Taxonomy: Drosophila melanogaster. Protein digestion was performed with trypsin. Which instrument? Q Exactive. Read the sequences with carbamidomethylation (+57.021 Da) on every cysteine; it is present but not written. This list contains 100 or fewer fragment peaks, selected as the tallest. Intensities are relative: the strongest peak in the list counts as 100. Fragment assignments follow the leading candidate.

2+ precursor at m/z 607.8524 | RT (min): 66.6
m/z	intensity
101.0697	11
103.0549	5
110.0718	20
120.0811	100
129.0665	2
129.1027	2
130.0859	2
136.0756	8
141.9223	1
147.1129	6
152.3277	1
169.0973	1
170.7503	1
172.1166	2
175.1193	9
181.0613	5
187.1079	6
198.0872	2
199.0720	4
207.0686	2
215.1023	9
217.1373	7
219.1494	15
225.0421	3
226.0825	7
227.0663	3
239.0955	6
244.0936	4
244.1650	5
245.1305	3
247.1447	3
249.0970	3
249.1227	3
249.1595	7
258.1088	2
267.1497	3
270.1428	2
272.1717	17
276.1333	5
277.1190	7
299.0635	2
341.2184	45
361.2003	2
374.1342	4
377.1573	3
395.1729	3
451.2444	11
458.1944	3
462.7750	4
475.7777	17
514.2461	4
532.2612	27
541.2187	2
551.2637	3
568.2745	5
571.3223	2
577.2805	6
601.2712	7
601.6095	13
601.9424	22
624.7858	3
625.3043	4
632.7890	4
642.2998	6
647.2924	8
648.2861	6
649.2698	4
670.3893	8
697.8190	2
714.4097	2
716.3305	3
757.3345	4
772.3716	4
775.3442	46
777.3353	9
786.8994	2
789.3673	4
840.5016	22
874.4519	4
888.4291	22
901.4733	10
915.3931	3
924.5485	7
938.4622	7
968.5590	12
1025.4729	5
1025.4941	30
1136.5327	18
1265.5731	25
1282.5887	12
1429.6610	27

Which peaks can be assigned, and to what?
  101.07 imm. Q
  120.08 imm. F
  129.10 y1-H2O+
  130.09 y1-NH3+
  147.11 y1+
  219.15 a2+
  244.17 y2+
  247.14 b2+
  341.22 y3+
  571.32 y5+
  670.39 y6+
  840.50 y8+
  968.56 y9+

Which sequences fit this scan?
VFQGIVMVPPK
Probability correct: 0.99